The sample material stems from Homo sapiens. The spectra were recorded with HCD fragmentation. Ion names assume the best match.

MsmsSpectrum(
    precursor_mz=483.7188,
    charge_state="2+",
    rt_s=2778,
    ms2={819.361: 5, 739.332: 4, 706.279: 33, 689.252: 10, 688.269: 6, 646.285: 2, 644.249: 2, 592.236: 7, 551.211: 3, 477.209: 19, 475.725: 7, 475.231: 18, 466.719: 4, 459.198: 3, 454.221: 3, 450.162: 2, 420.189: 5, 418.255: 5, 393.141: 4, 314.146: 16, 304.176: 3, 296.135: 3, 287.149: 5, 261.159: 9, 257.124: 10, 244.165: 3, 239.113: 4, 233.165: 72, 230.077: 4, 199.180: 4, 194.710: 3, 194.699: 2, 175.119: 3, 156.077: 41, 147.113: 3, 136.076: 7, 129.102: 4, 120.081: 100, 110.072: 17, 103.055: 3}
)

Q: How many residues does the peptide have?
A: 8 residues.

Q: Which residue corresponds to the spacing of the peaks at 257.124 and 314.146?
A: The step is 57.022; glycine (G) has residue mass 57.021 and matches it.

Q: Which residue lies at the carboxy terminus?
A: H, histidine.

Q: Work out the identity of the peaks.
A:
- 110.072: immonium H
- 120.081: immonium F
- 136.076: immonium Y
- 156.077: y1
- 230.077: int ND
- 233.165: a2
- 239.113: y2-H2O
- 257.124: y2
- 261.159: b2
- 296.135: y3-H2O
- 314.146: y3
- 393.141: int NDY
- 450.162: int NDYG
- 459.198: y4-H2O
- 477.209: y4
- 592.236: y5
- 688.269: y6-H2O
- 689.252: y6-NH3
- 706.279: y6
- 819.361: y7

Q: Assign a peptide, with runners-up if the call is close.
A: FINDYGTH (almost certain)

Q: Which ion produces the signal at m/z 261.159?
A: The peak at m/z 261.159 is the ion b2, which here means the first 2 residues (FI), charge 1+.